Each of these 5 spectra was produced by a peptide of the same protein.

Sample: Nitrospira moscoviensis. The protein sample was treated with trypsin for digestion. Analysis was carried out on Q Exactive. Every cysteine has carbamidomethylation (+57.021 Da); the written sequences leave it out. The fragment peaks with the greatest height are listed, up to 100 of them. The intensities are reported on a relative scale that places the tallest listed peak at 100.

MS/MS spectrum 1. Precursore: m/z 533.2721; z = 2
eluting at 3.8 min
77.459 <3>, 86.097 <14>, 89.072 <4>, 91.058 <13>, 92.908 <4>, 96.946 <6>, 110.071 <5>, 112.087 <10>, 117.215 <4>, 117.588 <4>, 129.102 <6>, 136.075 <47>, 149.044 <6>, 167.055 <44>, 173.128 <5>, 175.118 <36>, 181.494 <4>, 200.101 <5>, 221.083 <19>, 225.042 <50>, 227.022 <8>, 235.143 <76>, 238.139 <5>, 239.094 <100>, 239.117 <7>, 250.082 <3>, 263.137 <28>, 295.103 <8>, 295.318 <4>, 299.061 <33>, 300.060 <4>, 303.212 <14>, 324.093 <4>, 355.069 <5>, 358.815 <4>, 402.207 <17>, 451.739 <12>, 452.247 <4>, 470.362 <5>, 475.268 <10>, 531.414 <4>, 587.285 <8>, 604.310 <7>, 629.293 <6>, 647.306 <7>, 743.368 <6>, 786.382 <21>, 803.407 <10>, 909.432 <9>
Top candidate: YVAQESGRR
Conf.: 0.99
Explained peaks: 235.143 = a2 | 136.075 = immonium Y | 175.118 = y1 | 263.137 = b2 | 786.382 = y7-17 | 402.207 = y7^2+ | 451.739 = y8^2+ | 112.087 = immonium R-17 | 475.268 = y4 | 803.407 = y7 | 587.285 = y5-17 | 604.310 = y5 | 238.139 = y4^2+

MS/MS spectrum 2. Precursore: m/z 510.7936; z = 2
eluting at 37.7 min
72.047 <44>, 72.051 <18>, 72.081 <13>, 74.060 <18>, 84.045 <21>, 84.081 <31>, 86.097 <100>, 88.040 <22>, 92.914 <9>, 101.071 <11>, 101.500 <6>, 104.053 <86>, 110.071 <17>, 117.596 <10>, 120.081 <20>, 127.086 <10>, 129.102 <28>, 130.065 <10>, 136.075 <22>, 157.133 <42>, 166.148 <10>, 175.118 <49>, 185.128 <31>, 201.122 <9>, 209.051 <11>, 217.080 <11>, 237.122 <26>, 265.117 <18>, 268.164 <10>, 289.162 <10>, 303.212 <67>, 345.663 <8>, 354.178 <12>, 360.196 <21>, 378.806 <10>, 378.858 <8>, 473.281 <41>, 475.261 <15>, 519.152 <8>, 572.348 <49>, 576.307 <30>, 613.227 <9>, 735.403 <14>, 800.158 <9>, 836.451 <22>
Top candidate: LATYVLANR
Conf.: 0.99
Explained peaks: 86.097 = immonium L/I | 572.348 = y5 | 175.118 = y1 | 157.133 = a2 | 473.281 = y4 | 185.128 = b2 | 237.122 = int TY-28 | 836.451 = y7 | 136.075 = immonium Y | 360.196 = y3 | 74.060 = immonium T | 265.117 = int TY | 735.403 = y6 | 72.081 = immonium V | 289.162 = y2 | 268.164 = b3-18

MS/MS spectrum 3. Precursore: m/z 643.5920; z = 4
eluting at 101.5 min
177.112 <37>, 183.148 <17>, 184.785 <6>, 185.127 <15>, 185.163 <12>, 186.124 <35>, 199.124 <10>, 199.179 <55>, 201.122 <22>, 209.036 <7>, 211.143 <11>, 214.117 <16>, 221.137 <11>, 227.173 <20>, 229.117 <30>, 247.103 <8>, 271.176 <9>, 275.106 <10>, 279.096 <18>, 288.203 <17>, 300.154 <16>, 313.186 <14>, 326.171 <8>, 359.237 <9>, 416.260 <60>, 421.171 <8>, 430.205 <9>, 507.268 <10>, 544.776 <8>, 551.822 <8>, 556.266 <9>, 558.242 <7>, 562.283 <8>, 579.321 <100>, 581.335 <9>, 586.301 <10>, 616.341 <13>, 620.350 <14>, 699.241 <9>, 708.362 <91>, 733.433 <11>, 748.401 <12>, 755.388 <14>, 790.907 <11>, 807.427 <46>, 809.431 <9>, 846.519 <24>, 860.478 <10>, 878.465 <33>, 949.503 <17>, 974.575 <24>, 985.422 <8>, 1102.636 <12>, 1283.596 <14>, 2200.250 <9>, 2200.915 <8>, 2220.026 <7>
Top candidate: IINAIHALQQEYDLAAVEYGALR
Conf.: 0.99
Explained peaks: 579.321 = y5 | 708.362 = y6 | 416.260 = y4 | 199.179 = a2 | 807.427 = y7 | 878.465 = y8 | 229.117 = int DL | 846.519 = b8 | 974.575 = b9 | 201.122 = int DL-28 | 227.173 = b2 | 279.096 = int YD | 949.503 = y9 | 288.203 = y2 | 300.154 = int DLA | 185.127 = int AI | 313.186 = int ALQ | 755.388 = b13^2+ | 616.341 = b11^2+ | 1102.636 = b10 | 733.433 = b7 | 359.237 = y3 | 271.176 = y2-17 | 551.822 = b10^2+ | 421.171 = int QEY

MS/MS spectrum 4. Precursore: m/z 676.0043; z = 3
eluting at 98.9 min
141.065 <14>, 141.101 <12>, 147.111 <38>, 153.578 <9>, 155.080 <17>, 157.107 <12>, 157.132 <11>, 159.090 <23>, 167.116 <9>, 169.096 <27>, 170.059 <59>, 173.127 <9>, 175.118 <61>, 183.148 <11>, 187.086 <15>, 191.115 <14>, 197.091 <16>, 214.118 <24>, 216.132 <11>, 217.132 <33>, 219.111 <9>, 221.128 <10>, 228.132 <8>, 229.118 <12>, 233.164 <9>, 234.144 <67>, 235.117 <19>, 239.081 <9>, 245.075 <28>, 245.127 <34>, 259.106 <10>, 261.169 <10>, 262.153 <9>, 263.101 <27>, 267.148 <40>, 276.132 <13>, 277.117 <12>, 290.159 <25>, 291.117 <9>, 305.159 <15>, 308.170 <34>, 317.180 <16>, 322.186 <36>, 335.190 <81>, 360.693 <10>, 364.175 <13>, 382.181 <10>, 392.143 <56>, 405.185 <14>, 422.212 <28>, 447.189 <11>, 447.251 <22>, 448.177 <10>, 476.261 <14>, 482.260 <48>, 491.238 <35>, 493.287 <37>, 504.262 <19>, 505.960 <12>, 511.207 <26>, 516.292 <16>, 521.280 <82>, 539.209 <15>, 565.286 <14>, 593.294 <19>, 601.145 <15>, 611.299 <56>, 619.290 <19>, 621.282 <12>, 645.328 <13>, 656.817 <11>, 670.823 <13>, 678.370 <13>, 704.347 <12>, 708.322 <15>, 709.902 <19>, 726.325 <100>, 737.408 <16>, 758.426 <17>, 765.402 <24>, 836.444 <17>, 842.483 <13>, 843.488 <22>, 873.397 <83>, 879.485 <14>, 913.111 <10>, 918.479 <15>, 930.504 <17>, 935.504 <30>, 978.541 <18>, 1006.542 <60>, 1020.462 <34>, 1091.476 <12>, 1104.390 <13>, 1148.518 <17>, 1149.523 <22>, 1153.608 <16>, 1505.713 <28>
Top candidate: VNGLHPFIGAFFDEFTSK
Conf.: 0.99
Explained peaks: 726.325 = y6 | 873.397 = y7 | 521.280 = b5 | 335.190 = y3 | 234.144 = y2 | 1006.542 = b10 | 611.299 = y5 | 392.143 = int FDE | 482.260 = y4 | 147.111 = y1 | 493.287 = a5 | 1020.462 = y8 | 308.170 = int GLH | 935.504 = b9 | 422.212 = int NGLH | 1505.713 = y13 | 214.118 = b2 | 765.402 = b7 | 1149.523 = y10 iso1 | 593.294 = y5-18 | 978.541 = a10 | 1148.518 = y10 | 317.180 = y3-18 | 1153.608 = b11 | 197.091 = b2-17 | 737.408 = a7 | 539.209 = int FFDE | 918.479 = b9-17 | 708.322 = y6-18 | 276.132 = int GAF | 216.132 = y2-18

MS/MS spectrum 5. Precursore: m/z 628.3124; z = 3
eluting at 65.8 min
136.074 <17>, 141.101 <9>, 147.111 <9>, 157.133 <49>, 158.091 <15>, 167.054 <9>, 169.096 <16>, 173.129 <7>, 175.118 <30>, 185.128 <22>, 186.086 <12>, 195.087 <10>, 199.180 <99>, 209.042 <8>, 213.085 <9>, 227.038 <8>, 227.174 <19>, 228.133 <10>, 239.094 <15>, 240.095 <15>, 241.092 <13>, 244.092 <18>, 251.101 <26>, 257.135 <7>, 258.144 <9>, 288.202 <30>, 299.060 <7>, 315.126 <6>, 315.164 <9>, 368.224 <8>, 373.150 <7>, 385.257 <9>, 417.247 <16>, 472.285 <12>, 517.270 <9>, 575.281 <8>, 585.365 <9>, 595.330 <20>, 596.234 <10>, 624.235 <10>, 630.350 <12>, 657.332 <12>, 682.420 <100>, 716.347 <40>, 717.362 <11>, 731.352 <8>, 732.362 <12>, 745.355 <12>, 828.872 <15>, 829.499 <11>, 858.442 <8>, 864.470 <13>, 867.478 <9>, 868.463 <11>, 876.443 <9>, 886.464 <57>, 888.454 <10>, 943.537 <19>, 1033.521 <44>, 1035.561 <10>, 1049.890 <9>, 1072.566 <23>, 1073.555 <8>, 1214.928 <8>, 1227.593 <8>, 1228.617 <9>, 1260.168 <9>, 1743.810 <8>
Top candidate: LINAEDGHFGISPDELR
Conf.: 0.99
Explained peaks: 199.180 = a2 | 886.464 = y8 | 1033.521 = y9 | 716.347 = y6 | 175.118 = y1 | 288.202 = y2 | 227.174 = b2 | 417.247 = y3 | 828.872 = y15^2+ | 158.091 = y1-17 | 868.463 = y8-18 | 517.270 = y9^2+ | 315.164 = y5^2+ | 258.144 = int GIS | 575.281 = b11-18^2+ | 1227.593 = y11 | 315.126 = int NAE
Further peaks fit a co-eluting peptide: AIENFPISPLR (2+, m/z 628.85): 185.128 = b2 | 472.285 = y4 | 585.365 = y5 | 682.420 = y6 | 943.537 = y8 | 1072.566 = y9

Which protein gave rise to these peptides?
Uncharacterized protein (NITMOv2_1725, A0A0K2GB22).

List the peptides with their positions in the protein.
LATYVLANR (117-125), LINAEDGHFGISPDELR (332-348), VNGLHPFIGAFFDEFTSK (501-518), YVAQESGRR (561-569), IINAIHALQQEYDLAAVEYGALR (764-786).

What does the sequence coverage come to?
9%, that is 76 of 851 residues.